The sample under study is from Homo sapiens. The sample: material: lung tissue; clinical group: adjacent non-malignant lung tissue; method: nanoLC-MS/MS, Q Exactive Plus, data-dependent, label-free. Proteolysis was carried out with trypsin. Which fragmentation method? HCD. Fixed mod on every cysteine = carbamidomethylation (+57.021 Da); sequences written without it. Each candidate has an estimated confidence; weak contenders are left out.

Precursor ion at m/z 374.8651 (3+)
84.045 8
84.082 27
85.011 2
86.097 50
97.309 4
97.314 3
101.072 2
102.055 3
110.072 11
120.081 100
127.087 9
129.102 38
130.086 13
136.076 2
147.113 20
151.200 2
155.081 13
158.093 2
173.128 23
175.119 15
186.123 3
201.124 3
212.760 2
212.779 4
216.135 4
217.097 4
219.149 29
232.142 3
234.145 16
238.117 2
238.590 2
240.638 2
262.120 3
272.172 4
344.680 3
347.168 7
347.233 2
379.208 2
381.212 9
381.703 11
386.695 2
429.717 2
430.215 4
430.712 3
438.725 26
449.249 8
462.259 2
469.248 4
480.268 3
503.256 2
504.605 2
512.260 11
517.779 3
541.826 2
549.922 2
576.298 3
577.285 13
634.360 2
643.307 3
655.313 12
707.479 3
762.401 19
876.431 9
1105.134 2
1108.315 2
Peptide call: VFNGKDN(deam)ISK (confidence 0.98)
PTMs: deamidation on N7; Error: +1.6 ppm; Matched intensity: 70%; Bonds covered: 8 of 9; Protein: Platelet glycoprotein 4 (CD36, P16671); Protein positions: 214-223; Neutral mass: 1121.573 Da
Peak identities:
- y1, 147.113
- y2, 234.145
- y3, 347.233
- y4, 462.259
- y5, 577.285
- y7, 762.401
- y7^2, 381.703
- y8^2, 438.725
- y9^2, 512.260
- y1-H2O, 129.102
- y1-NH3, 130.086
- y2-H2O, 216.135
- y6-NH3^2, 344.680
- y8-H2O^2, 429.717
- y8-NH3^2, 430.215
- y9-H2O^2, 503.256
- a2, 219.149
- IS-CO internal, 173.128
- GK internal, 186.123
- IS internal, 201.124
- FN internal, 262.120
- K-NH3 immonium, 84.082
- L/I immonium, 86.097
- F immonium, 120.081